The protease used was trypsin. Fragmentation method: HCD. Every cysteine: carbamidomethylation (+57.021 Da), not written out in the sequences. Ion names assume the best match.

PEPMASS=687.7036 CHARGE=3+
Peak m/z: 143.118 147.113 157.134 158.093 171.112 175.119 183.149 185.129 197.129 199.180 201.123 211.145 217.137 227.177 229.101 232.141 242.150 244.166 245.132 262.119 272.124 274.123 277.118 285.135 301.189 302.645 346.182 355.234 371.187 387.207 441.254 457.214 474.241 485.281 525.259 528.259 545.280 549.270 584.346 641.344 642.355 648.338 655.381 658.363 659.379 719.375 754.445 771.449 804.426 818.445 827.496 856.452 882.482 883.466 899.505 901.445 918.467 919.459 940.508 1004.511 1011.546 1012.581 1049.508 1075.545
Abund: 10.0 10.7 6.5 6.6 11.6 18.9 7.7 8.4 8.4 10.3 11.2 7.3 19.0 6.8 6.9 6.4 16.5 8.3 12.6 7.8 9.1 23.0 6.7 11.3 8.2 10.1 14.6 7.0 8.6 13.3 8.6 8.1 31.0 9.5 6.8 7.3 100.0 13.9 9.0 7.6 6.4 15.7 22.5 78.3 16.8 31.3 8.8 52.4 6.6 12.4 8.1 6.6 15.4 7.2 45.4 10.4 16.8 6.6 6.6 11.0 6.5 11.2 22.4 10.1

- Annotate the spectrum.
  a2+ at 143.118, internal-LA-CO at 157.134, y1-NH3+ at 158.093, b2+ at 171.112, y1+ at 175.119, internal-LA at 185.129, internal-LL-CO at 199.180, internal-LS at 201.123, internal-ML-CO at 217.137, internal-LL at 227.177, y2+ at 232.141, internal-LQ at 242.150, internal-ML at 245.132, internal-FN at 262.119, y3+ at 346.182, internal-LQL at 355.234, y4-NH3+ at 457.214, y4+ at 474.241, y5-NH3+ at 528.259, y5+ at 545.280, y6-NH3+ at 641.344, y6+ at 658.363, y7+ at 771.449, b8+ at 804.426, y8-NH3+ at 882.482, y8+ at 899.505, b9-NH3+ at 901.445, b9+ at 918.467, y9+ at 1012.581, b10+ at 1049.508

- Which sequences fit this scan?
  LGLSSQAFNMLQLLAQNGR
Probability: 99%

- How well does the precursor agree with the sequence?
  The theoretical value, m/z 687.7018, yields a relative error of +2.6 ppm.